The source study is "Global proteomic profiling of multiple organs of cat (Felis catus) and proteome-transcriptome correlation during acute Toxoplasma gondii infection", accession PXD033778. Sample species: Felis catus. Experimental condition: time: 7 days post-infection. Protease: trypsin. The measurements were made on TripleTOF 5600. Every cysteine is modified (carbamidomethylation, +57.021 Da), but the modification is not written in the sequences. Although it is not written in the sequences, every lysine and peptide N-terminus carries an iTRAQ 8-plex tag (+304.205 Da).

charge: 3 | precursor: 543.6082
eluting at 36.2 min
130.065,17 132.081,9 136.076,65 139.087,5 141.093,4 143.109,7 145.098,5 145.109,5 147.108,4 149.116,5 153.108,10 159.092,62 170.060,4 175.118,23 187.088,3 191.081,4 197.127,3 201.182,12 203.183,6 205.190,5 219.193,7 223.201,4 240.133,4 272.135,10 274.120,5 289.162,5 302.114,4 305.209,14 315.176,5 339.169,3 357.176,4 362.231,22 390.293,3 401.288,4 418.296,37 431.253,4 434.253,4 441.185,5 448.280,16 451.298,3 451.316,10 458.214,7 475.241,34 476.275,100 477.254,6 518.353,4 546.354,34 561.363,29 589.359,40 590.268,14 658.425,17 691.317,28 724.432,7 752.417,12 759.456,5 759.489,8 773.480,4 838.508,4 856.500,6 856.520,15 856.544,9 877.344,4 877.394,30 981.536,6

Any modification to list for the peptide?
Nope.

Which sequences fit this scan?
GNLYWTDWNR, probability 0.99

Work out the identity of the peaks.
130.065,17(unknown) 132.081,9(unknown) 136.076,65(imm Y) 139.087,5(unknown) 141.093,4(unknown) 143.109,7(unknown) 145.098,5(unknown) 145.109,5(unknown) 147.108,4(unknown) 149.116,5(unknown) 153.108,10(unknown) 159.092,62(imm W) 170.060,4(unknown) 175.118,23(y1) 187.088,3(unknown) 191.081,4(unknown) 197.127,3(unknown) 201.182,12(unknown) 203.183,6(unknown) 205.190,5(unknown) 219.193,7(unknown) 223.201,4(unknown) 240.133,4(unknown) 272.135,10(y2-NH3) 274.120,5(internal DW-CO) 289.162,5(y2) 302.114,4(internal DW) 305.209,14(tag ion) 315.176,5(unknown) 339.169,3(unknown) 357.176,4(unknown) 362.231,22(b1) 390.293,3(unknown) 401.288,4(unknown) 418.296,37(unknown) 431.253,4(unknown) 434.253,4(unknown) 441.185,5(unknown) 448.280,16(a2) 451.298,3(unknown) 451.316,10(unknown) 458.214,7(y3-NH3) 475.241,34(y3) 476.275,100(b2) 477.254,6(unknown) 518.353,4(unknown) 546.354,34(unknown) 561.363,29(a3) 589.359,40(b3) 590.268,14(y4) 658.425,17(unknown) 691.317,28(y5) 724.432,7(a4) 752.417,12(b4) 759.456,5(unknown) 759.489,8(unknown) 773.480,4(unknown) 838.508,4(unknown) 856.500,6(unknown) 856.520,15(unknown) 856.544,9(unknown) 877.344,4(unknown) 877.394,30(y6) 981.536,6(unknown)

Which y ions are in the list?
y1, y2, y3, y4, y5 and y6.

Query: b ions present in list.
b1, b2, b3 and b4.